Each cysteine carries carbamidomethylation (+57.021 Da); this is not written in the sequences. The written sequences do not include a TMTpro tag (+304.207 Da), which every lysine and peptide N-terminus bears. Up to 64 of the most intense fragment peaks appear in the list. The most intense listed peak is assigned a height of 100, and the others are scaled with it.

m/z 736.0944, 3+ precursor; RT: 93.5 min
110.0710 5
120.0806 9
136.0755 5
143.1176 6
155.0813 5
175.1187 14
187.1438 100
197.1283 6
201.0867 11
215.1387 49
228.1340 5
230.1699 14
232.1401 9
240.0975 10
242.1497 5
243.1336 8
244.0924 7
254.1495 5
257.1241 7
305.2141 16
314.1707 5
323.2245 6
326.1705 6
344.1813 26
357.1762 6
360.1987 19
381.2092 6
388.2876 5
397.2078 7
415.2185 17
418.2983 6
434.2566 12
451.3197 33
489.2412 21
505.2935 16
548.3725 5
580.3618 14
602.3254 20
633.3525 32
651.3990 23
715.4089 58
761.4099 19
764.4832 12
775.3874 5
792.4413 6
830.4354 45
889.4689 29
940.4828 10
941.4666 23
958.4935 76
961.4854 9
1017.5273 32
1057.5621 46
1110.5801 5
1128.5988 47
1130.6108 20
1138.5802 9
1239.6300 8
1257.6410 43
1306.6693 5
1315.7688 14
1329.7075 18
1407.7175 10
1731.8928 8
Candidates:
- EAQQQQLQALIAEK (99%)
PTMs: only the fixed ones
Monoisotopic mass: 2205.2614 Da
Explained intensity: 24%
Backbone bonds with an ion: 12 of 13
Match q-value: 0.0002
Source protein: Intraflagellar transport protein 20 homolog (Ift20, Q61025)
Residues: 87-100
Species: Mus musculus
Order not shown by the fragments: Q8-A9
What each peak is:
110.0710 5 unassigned
120.0806 9 unassigned
136.0755 5 unassigned
143.1176 6 unassigned
155.0813 5 unassigned
175.1187 14 unassigned
187.1438 100 unassigned
197.1283 6 unassigned
201.0867 11 unassigned
215.1387 49 unassigned
228.1340 5 unassigned
230.1699 14 unassigned
232.1401 9 unassigned
240.0975 10 unassigned
242.1497 5 unassigned
243.1336 8 unassigned
244.0924 7 unassigned
254.1495 5 unassigned
257.1241 7 unassigned
305.2141 16 whole tag
314.1707 5 int. IAE
323.2245 6 unassigned
326.1705 6 unassigned
344.1813 26 unassigned
357.1762 6 unassigned
360.1987 19 unassigned
381.2092 6 unassigned
388.2876 5 unassigned
397.2078 7 unassigned
415.2185 17 unassigned
418.2983 6 unassigned
434.2566 12 b1
451.3197 33 y1
489.2412 21 unassigned
505.2935 16 b2
548.3725 5 unassigned
580.3618 14 y2
602.3254 20 unassigned
633.3525 32 b3
651.3990 23 y3
715.4089 58 unassigned
761.4099 19 b4
764.4832 12 y4
775.3874 5 unassigned
792.4413 6 unassigned
830.4354 45 unassigned
889.4689 29 b5
940.4828 10 unassigned
941.4666 23 unassigned
958.4935 76 unassigned
961.4854 9 unassigned
1017.5273 32 b6
1057.5621 46 unassigned
1110.5801 5 unassigned
1128.5988 47 unassigned
1130.6108 20 b7
1138.5802 9 unassigned
1239.6300 8 unassigned
1257.6410 43 unassigned
1306.6693 5 unassigned
1315.7688 14 unassigned
1329.7075 18 b9
1407.7175 10 unassigned
1731.8928 8 unassigned

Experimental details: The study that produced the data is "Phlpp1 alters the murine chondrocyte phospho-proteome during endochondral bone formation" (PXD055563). Sampled organism(s): Mus musculus. Sample conditions: material: chondrocytes; extract: total protein (unenriched); fraction: 03. The peptides come from proteins digested with trypsin. Measured on Orbitrap Fusion Lumos.